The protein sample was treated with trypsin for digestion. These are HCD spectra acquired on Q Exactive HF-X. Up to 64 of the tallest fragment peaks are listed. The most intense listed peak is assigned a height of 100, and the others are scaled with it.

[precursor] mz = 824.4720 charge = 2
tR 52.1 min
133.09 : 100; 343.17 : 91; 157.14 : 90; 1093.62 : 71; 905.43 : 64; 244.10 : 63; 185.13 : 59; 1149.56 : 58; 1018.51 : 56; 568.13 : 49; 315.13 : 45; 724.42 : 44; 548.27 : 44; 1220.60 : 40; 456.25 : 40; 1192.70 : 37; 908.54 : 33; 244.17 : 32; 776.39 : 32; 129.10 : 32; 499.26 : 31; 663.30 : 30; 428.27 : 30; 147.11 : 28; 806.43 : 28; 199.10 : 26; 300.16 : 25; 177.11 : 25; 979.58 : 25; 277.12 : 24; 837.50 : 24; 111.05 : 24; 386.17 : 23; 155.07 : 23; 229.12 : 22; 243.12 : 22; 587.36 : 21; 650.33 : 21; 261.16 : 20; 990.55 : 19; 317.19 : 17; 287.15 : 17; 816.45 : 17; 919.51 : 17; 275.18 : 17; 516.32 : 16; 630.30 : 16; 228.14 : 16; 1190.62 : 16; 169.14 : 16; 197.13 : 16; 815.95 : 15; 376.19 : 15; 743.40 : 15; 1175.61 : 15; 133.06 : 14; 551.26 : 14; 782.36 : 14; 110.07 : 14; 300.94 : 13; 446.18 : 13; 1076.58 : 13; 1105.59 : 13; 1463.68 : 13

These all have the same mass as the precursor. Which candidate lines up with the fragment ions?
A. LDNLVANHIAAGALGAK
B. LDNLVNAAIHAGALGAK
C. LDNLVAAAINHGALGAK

Answer: B
Number of matched b and y ions: 11 for A, 13 for B and 8 for C.

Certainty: very strong, 99%
Fragment matches:
ion	m/z
b_3	343.17
y_12	1093.62
y_8	724.42
b_4	456.25
y_13	1192.70
y_10	908.54
y_1-H2O	129.10
y_1	147.11
y_11	979.58
y_9	837.50
b_2	229.12
y_7	587.36
y_3	275.18
y_6	516.32
immonium H	110.07